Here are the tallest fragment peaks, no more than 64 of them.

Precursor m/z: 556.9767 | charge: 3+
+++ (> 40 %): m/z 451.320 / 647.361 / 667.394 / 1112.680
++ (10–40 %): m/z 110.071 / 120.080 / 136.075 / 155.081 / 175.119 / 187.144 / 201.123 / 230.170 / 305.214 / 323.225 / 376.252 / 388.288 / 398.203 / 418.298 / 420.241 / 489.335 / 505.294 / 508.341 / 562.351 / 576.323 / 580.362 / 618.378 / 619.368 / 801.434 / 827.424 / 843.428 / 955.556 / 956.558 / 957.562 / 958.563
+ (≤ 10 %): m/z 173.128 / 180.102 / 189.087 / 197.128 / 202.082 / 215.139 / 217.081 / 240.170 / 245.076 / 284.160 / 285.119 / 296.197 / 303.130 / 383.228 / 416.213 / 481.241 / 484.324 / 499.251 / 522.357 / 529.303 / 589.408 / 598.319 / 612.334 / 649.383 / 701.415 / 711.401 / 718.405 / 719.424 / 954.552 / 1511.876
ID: ITNSLTVLC[Carbamidomethyl]SEK[TMTpro]
Est. probability: 99%
PTMs: carbamidomethylation on C9 and a TMTpro tag on K12
Monoisotopic mass: 1667.9089 Da
Mass error: -0.4 ppm
Intensity explained: 33%
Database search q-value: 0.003
Neutral mass: 1667.908 Da
Stretches of unproven order: I1-T2, N3-S4, L5-L8
Fragment ions: 451.320: y1, 580.362: y2, 667.394: y3, 827.424: y4, 215.139: b2, 416.213: b4, 562.351: y2-H2O, 649.383: y3-H2O, 197.128: b2-H2O, 398.203: b4-H2O, 612.334: b6-H2O, 711.401: b7-H2O, 187.144: a2, 285.119: internal-TNS-H2O, 303.130: internal-TNS, 305.214: whole tag

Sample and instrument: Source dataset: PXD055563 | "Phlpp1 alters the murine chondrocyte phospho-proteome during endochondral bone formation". Sample from Mus musculus. Recorded for this sample: material: chondrocytes; extract: total protein (unenriched); fraction: 05. Cleaved with trypsin. What were the spectra measured on? Orbitrap Fusion Lumos.